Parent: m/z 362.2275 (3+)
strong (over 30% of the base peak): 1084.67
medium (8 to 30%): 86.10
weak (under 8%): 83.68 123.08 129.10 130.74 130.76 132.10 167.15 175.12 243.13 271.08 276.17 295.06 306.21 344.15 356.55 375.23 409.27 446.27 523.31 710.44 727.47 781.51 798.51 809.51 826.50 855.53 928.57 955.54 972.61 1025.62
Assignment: RRINVAVTR (confidence 0.99)
Chemical formula: C45H85N19O12 | Calculated mass: 1083.6625 Da | Precursor error: -1.7 ppm | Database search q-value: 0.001 | Organism: Homo sapiens | Neutral mass: 1083.661 Da | Order not shown by the fragments: R2-V5
Fragment ions: 175.12 (y1) | 276.17 (y2) | 375.23 (y3) | 446.27 (y4) | 928.57 (y8) | 710.44 (b6) | 809.51 (b7) | 409.27 (b3-NH3) | 523.31 (b4-NH3) | 781.51 (a7) | 356.55 (parent-NH3³⁺) | 1084.67 (parent) | 86.10 (imm. L/I)

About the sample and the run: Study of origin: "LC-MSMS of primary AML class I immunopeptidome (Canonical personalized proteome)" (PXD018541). The sample was prepared from Homo sapiens. Experimental condition: material: leukemic blasts; clinical group: acute myeloid leukemia; extract: MHC class I peptides. Peptides analyzed as is, no protease digest. The data come from Q Exactive HF.